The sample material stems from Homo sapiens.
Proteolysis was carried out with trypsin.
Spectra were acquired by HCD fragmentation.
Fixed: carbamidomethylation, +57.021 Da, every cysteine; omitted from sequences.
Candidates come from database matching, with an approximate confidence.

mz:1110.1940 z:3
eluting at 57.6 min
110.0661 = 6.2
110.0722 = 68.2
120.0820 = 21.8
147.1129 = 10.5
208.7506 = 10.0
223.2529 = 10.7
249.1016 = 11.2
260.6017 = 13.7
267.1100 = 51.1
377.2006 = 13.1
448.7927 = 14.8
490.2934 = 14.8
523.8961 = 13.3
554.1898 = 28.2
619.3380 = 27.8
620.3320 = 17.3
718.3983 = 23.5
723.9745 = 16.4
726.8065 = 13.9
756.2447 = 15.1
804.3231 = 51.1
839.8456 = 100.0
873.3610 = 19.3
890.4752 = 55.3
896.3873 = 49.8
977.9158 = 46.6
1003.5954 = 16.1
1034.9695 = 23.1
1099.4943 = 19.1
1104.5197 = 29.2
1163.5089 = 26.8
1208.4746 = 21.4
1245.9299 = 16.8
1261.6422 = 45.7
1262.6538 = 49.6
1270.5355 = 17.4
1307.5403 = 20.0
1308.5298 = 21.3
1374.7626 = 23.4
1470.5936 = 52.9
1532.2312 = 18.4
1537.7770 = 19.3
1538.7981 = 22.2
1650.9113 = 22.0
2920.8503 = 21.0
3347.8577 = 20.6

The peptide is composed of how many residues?
Its length is 29 residues.

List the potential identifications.
HEDGDSN(+0.98)GTFFVYHAIYLEELTAVELTEK (99%)

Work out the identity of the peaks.
b15++ (839.8456), imm H (110.0722), y8 (890.4752), b13 (1470.5936), b2 (267.1100), b14++ (804.3231), b16++ (896.3873), y11 13C (1262.6538), b17++ (977.9158), y11 (1261.6422), precursor-NH3+++ (1104.5197), b5 (554.1898), y5 (619.3380), b20++ (1163.5089), y6 (718.3983), y12 (1374.7626), y14 (1650.9113), imm F (120.0820), b12 (1307.5403), y13 (1537.7770), b7 (756.2447), y4 (490.2934), y3 (377.2006), b2-H2O (249.1016), y1 (147.1129)

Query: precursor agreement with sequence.
With a calculated m/z of 1110.1893, the error comes to +4.3 ppm.

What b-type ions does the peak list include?
b2, b5, b7, b12, b13, b14, b15, b16, b17 and b20.

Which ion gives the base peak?
The signal at m/z 839.8456 is annotated b15++: the first 15 residues (HEDGDSNGTFFVYHA), charge 2+.

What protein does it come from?
Alpha-globin transcription factor CP2 (TFCP2, Q12800), residues 415 to 443.